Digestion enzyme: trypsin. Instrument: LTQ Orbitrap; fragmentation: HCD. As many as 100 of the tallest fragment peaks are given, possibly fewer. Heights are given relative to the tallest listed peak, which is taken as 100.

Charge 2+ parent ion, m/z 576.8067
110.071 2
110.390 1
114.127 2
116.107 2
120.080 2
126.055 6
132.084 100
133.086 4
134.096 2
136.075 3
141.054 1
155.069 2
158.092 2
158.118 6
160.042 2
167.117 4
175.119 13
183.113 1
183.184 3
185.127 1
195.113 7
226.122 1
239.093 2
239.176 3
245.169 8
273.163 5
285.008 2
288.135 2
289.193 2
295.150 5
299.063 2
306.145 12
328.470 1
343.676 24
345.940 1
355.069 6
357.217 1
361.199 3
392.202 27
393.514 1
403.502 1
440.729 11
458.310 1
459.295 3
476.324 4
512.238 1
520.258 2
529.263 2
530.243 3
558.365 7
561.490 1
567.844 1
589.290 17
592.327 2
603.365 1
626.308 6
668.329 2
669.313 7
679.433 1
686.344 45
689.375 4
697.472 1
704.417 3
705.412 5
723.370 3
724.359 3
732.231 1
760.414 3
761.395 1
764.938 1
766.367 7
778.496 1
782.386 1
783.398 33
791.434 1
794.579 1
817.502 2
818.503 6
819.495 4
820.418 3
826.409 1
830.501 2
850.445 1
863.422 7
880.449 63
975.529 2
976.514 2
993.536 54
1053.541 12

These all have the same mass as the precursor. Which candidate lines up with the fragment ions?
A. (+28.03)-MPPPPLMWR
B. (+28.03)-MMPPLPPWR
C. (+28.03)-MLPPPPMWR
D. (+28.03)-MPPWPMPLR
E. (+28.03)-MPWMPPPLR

Which one? C, (+28.03)-MLPPPPMWR.

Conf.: highly likely
Interpreted peaks: a1 132.084; a1 isotope 133.086; y1-NH3 158.092; int. PP-CO 167.117; y1 175.119; int. PP 195.113; a2 245.169; b2 273.163; y4++ 295.150; y5++ 343.676; y2 361.199; y6++ 392.202; y7++ 440.729; int. PPPPM 520.258; y4 589.290; y5-NH3 669.313; y5 686.344; y6-NH3 766.367; y6 783.398; y7-NH3 863.422; y7 880.449; y8-NH3 976.514; y8 993.536